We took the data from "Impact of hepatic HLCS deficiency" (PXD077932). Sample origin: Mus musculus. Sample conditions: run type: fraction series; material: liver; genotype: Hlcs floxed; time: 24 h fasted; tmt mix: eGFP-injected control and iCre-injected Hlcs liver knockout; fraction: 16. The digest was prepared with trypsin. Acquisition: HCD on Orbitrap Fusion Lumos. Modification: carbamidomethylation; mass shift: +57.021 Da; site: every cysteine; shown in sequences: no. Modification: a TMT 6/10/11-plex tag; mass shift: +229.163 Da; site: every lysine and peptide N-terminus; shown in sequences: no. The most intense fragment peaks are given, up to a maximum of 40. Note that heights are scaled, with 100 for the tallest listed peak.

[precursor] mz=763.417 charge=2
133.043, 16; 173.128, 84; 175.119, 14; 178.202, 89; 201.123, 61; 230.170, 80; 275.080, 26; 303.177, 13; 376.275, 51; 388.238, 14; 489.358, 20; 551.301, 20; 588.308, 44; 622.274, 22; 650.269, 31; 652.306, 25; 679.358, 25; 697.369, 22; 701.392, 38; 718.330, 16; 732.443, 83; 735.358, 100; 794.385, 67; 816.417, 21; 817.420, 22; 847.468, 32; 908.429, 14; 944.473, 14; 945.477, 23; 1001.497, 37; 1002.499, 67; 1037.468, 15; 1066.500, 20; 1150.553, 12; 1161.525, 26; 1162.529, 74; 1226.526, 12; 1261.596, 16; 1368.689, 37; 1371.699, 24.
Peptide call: GTYQN[+0.9840]NELK [99%]
Elemental formula: C61[13C]8H110N14[15N]2O22
Calculated mass: 1524.8190 Da
Explained intensity: 30%
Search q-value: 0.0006
From protein: Apolipoprotein B-100 (Apob, E9Q414)
Protein positions: 1829-1837
Observed mass: 1524.819 Da
Labelled peaks: y4 = 732.44 | cleaved tag = 230.17 | b5 = 794.39 | y1 = 376.28 | y5 = 847.47 | b4 = 679.36 | b3 = 551.30 | y2 = 489.36 | b7 = 1037.47 | b2 = 388.24 | b6 = 908.43 | b8 = 1150.55